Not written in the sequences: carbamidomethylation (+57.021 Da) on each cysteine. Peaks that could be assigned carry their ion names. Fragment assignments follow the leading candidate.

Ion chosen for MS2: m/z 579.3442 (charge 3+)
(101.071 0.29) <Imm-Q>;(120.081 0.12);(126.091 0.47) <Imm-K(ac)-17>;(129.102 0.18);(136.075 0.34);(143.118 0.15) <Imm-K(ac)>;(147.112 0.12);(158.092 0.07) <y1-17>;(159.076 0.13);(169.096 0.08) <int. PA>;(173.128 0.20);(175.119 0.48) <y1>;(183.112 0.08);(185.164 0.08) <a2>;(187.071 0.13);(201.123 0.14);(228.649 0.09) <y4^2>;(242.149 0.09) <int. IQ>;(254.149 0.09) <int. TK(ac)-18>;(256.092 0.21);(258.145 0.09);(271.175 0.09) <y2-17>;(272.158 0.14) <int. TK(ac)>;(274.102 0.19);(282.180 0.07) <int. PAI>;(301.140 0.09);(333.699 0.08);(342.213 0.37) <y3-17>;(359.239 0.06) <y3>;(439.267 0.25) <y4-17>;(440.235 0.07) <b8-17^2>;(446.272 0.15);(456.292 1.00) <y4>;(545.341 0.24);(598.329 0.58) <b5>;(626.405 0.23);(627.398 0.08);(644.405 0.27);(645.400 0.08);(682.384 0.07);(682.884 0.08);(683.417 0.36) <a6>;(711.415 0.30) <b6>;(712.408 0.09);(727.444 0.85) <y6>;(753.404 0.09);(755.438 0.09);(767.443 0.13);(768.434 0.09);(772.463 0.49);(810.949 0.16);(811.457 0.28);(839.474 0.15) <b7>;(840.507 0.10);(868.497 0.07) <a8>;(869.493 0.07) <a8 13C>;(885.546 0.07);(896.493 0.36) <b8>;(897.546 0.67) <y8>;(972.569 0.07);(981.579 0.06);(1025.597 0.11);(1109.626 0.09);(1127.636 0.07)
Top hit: VLRDNIQGITK(ac)PAIR
Match confidence: 90%
Elemental formula: C76H134N24O22
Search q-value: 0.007
Neutral mass: 1735.011 Da

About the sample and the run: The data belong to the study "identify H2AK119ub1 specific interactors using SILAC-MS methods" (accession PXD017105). The sample was prepared from Homo sapiens. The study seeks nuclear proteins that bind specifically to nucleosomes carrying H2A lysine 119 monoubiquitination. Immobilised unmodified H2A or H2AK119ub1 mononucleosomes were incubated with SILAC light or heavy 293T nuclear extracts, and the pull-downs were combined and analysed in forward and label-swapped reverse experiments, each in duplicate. Sample details: strain: HEK293T; material: nuclear extract pull-down; extract: mononucleosome pull-down, in-gel digest; bait: H2AK119ub1 mononucleosome and unmodified H2A mononucleosome mixed. The sample was digested using trypsin. The instrument in this experiment was Q Exactive; ions were fragmented by HCD.